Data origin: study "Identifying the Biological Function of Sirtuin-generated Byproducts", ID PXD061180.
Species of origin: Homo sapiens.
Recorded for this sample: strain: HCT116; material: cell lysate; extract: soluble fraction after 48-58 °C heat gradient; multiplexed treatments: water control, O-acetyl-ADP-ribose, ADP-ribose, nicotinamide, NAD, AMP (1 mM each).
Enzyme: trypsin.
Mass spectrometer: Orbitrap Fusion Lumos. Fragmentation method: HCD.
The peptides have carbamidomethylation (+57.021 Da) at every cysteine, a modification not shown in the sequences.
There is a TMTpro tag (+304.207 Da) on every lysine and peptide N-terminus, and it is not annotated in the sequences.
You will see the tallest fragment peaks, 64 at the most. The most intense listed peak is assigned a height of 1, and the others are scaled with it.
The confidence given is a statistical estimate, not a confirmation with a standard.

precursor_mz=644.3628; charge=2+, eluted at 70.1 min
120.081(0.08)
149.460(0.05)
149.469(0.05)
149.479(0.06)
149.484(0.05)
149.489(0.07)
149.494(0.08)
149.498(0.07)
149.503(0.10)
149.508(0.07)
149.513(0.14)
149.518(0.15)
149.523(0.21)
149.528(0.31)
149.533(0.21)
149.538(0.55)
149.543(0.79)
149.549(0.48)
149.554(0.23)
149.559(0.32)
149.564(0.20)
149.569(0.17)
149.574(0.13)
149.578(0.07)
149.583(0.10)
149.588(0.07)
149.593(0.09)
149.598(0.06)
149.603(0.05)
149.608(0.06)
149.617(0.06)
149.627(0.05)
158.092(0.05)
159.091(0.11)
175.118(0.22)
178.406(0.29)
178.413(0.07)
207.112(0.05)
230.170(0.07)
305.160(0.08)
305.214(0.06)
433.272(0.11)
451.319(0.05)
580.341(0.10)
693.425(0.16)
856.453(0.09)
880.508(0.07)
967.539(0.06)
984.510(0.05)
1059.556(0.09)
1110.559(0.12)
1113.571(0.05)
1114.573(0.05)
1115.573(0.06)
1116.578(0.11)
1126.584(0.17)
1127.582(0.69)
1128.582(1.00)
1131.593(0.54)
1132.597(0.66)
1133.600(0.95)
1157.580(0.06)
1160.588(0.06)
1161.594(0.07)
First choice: QFLWSFR
Confidence: probable
Modifications: only the fixed ones
Chemical formula: C57[13C]7H91N13[15N]2O13
Calculated monoisotopic mass: 1286.7096 Da
Precursor mass error: +1.1 ppm
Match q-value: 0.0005
Precursor neutral mass: 1286.711 Da
Fragment annotation: 120.08 = imm F; 158.09 = y1-NH3; 159.09 = imm W; 175.12 = y1; 305.16 = y2-NH3; 305.21 = intact tag; 433.27 = b1; 580.34 = b2; 693.43 = b3